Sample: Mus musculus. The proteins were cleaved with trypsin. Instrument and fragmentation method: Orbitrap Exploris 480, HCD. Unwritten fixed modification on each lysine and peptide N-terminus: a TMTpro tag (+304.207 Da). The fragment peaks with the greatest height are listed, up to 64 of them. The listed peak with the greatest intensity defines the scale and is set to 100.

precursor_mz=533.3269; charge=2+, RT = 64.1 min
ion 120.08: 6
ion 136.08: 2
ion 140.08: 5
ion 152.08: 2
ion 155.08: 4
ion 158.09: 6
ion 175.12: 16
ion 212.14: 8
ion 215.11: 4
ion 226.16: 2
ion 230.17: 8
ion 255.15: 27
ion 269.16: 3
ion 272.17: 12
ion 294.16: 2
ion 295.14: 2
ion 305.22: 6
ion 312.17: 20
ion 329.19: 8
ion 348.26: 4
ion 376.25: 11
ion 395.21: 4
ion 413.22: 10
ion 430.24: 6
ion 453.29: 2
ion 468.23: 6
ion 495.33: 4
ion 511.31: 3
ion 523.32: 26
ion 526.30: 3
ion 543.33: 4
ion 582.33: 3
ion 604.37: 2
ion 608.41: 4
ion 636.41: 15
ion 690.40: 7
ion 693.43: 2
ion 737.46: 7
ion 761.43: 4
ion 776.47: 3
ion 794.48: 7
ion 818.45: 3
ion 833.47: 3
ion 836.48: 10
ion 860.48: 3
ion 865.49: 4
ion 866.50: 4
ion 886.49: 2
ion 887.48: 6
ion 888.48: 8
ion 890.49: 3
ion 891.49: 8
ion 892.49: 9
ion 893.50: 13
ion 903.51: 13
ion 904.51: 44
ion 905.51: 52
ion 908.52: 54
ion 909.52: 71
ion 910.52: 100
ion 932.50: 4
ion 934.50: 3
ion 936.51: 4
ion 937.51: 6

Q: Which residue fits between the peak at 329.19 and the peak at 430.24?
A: Taking the difference yields 101.05, in agreement with threonine (T), residue mass 101.05.

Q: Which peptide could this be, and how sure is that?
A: AFLTGPR (prob. 99%)

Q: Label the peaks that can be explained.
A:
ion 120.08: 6 [immonium F]
ion 136.08: 2 [?]
ion 140.08: 5 [?]
ion 152.08: 2 [?]
ion 155.08: 4 [?]
ion 158.09: 6 [y1-NH3+]
ion 175.12: 16 [y1+]
ion 212.14: 8 [?]
ion 215.11: 4 [?]
ion 226.16: 2 [?]
ion 230.17: 8 [?]
ion 255.15: 27 [y2-NH3+]
ion 269.16: 3 [?]
ion 272.17: 12 [y2+]
ion 294.16: 2 [?]
ion 295.14: 2 [?]
ion 305.22: 6 [whole tag]
ion 312.17: 20 [y3-NH3+]
ion 329.19: 8 [y3+]
ion 348.26: 4 [a1+]
ion 376.25: 11 [b1+]
ion 395.21: 4 [?]
ion 413.22: 10 [y4-NH3+]
ion 430.24: 6 [y4+]
ion 453.29: 2 [?]
ion 468.23: 6 [?]
ion 495.33: 4 [a2+]
ion 511.31: 3 [?]
ion 523.32: 26 [b2+]
ion 526.30: 3 [y5-NH3+]
ion 543.33: 4 [y5+]
ion 582.33: 3 [?]
ion 604.37: 2 [?]
ion 608.41: 4 [a3+]
ion 636.41: 15 [b3+]
ion 690.40: 7 [y6+]
ion 693.43: 2 [?]
ion 737.46: 7 [b4+]
ion 761.43: 4 [?]
ion 776.47: 3 [b5-H2O+]
ion 794.48: 7 [b5+]
ion 818.45: 3 [?]
ion 833.47: 3 [?]
ion 836.48: 10 [?]
ion 860.48: 3 [?]
ion 865.49: 4 [?]
ion 866.50: 4 [?]
ion 886.49: 2 [?]
ion 887.48: 6 [?]
ion 888.48: 8 [?]
ion 890.49: 3 [?]
ion 891.49: 8 [?]
ion 892.49: 9 [?]
ion 893.50: 13 [?]
ion 903.51: 13 [?]
ion 904.51: 44 [?]
ion 905.51: 52 [?]
ion 908.52: 54 [?]
ion 909.52: 71 [?]
ion 910.52: 100 [?]
ion 932.50: 4 [?]
ion 934.50: 3 [?]
ion 936.51: 4 [?]
ion 937.51: 6 [?]

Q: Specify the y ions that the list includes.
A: y1, y2, y3, y4, y5 and y6.

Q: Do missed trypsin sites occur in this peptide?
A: No missed sites.

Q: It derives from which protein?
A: Progestin and adipoQ receptor family member 4 (Paqr4, Q9JJE4), residues 2 to 8.